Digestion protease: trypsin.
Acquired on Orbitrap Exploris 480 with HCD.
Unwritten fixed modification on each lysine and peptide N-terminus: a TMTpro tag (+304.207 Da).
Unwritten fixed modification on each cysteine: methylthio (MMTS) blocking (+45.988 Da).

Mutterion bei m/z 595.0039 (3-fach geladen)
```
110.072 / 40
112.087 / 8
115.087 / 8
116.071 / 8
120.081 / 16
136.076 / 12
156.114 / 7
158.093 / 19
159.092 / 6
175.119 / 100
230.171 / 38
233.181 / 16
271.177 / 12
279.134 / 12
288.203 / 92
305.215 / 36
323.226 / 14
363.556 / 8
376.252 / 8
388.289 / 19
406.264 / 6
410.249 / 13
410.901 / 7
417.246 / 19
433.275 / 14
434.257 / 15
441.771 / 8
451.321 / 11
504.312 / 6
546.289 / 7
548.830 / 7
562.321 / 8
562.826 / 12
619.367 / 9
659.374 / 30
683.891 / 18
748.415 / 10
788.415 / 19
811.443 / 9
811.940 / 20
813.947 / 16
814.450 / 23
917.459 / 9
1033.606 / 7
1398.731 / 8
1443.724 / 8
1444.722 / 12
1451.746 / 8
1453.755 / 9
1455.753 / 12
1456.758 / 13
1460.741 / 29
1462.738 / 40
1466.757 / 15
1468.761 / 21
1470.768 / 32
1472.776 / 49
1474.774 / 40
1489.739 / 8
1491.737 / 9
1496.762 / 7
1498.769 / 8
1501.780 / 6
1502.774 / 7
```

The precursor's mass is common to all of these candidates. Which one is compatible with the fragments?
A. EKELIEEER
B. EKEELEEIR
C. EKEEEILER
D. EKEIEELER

Chosen: B (EKEELEEIR).

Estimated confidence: 99%
Assigned peaks: y1 175.119; y2 288.203; cleaved tag 305.215; y5 659.374; y1-NH3 158.093; y3 417.246; y6 788.415; b6++ 683.891; b1 434.257; b4++ 562.826; y2-NH3 271.177; b7++ 748.415; b5++ 619.367; y7 917.459; imm(R-NH3) 112.087; y4 546.289; a1 406.264